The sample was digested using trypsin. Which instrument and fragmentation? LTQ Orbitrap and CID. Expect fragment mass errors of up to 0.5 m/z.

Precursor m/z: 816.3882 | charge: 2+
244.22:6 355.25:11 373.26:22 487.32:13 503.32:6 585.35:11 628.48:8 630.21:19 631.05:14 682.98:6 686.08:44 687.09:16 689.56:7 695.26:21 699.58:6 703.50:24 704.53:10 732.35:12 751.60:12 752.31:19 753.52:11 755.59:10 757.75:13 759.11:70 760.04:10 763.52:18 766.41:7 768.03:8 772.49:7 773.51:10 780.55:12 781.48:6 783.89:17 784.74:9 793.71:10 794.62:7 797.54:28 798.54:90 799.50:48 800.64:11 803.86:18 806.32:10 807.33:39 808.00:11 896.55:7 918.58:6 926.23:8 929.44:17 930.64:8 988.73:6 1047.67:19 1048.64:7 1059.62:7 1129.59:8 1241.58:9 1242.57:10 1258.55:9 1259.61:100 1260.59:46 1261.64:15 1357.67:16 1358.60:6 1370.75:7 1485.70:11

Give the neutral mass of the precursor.
Neutral mass: 1630.762 Da; formula: (m/z − 1.00728) × 2.

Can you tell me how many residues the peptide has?
Peptide length = 14 residues.

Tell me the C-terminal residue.
Lysine, written K.

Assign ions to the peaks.
503.32  y4
703.50  y6 +AE
1047.67  y9 +TQD
1259.61  y11 +PD
759.11  y13 2+ +KE
244.22  b2 +DK
373.26  b3 +E
585.35  b5 +PD
929.44  b8 +TQD
1129.59  b10 +AE
1258.55  b11 +E
1357.67  b12 +V
1485.70  b13 +K
1242.57  y11-NH3
1370.75  y12-H2O
686.08  y12-H2O 2+
355.25  b3-H2O
1241.58  b11-NH3
807.33  precursor-H2O 2+
704.53  y6 13C
930.64  b8 13C
1048.64  y9 13C
1260.59  y11 13C
1358.60  b12 13C

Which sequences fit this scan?
DKEPDTQDAEEVKK
Est. probability: 0.99

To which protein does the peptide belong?
Kinesin heavy chain isoform 5A (Kif5a, P33175), residues 684 to 697.